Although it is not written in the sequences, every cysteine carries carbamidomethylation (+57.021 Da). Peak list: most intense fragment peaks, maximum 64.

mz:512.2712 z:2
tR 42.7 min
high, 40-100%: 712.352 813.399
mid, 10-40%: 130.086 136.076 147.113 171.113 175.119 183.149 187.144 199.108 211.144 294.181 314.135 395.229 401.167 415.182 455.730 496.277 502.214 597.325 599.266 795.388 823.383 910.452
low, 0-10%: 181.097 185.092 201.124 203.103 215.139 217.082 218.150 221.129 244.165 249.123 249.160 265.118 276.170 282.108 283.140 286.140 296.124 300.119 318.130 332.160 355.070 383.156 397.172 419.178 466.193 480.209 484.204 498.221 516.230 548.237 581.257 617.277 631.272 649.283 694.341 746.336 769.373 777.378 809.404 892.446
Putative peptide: LPTDTTTFK
Match confidence: firm, 99%
Molecular formula: C46H74N10O16
Precursor error: -0.6 ppm
Share of listed intensity explained: 71%
Cleavages seen: 8 of 8
Protein: Renin (REN, P00797)
Stretches of unproven order: none
Annotation:
| m/z | ion |
|---|---|
| 130.086 | y1-NH3 |
| 147.113 | y1 |
| 171.113 | internal PT-CO |
| 181.097 | internal PT-H2O |
| 183.149 | a2 |
| 185.092 | internal TT-H2O |
| 199.108 | internal PT |
| 203.103 | internal TT |
| 211.144 | b2 |
| 217.082 | internal TD |
| 221.129 | internal TF-CO |
| 249.123 | internal TF |
| 276.170 | y2-H2O |
| 294.181 | y2 |
| 296.124 | internal PTD-H2O |
| 300.119 | internal TDT-H2O |
| 314.135 | internal PTD |
| 318.130 | internal TDT |
| 395.229 | y3 |
| 415.182 | internal PTDT |
| 419.178 | internal TDTT |
| 455.730 | y8²⁺ |
| 496.277 | y4 |
| 516.230 | internal PTDTT |
| 597.325 | y5 |
| 617.277 | internal PTDTTT |
| 694.341 | y6-H2O |
| 712.352 | y6 |
| 795.388 | y7-H2O |
| 813.399 | y7 |
| 892.446 | y8-H2O |
| 910.452 | y8 |

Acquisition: Source species: Homo sapiens. Experimental condition: clinical group: histologically normal; time: fetal; material: ovary; extract: SDS-PAGE gel protein fractionation; method: gel fractionation, LTQ Orbitrap Velos; fraction: 15. Fragmentation = HCD.